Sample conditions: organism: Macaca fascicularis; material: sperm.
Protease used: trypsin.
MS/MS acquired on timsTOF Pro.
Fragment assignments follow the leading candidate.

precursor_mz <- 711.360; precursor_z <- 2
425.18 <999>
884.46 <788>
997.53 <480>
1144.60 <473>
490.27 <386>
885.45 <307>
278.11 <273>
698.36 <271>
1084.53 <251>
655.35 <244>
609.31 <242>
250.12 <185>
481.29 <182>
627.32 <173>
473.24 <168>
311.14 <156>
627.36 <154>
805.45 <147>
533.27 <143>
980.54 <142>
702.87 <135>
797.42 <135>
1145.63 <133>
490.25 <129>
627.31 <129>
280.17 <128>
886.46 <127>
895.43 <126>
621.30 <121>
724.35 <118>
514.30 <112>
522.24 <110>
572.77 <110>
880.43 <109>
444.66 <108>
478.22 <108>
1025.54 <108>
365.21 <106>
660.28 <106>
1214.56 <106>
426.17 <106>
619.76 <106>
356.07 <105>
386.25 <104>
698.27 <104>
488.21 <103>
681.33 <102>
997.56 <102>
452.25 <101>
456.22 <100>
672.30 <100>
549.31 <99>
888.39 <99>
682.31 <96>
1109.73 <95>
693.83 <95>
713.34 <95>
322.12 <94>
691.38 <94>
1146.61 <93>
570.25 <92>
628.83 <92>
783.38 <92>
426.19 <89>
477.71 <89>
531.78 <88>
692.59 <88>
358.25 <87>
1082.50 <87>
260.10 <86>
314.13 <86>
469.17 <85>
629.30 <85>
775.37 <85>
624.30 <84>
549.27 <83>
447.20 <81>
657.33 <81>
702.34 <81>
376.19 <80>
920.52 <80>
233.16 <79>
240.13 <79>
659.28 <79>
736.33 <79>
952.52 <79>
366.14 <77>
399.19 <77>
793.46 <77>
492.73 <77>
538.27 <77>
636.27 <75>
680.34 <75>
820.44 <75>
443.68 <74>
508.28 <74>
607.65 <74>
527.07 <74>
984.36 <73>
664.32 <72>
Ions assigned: y4 490.27; y5 +H 627.32; y6 +A 698.36; y7 +V 797.42; y8 +S 884.46; y9 +I 997.53; y10 +F 1144.60; b2 +NY 278.11; b3 +F 425.18; b4 +I 538.27; b6 +SV 724.35; b11++ 628.83; y3-NH3 376.19; y4-NH3 473.24; y6-NH3 681.33; b2-H2O 260.10; a2 250.12; prec-H2O++ 702.34
Possible peptides:
1. NYFISVAHPNLF	0.99
PTMs: none
Formula: C69H96N16O17
Explained intensity: 36%
Bonds covered: 8 of 11
Stretches of unproven order: N1-Y2, P9-L11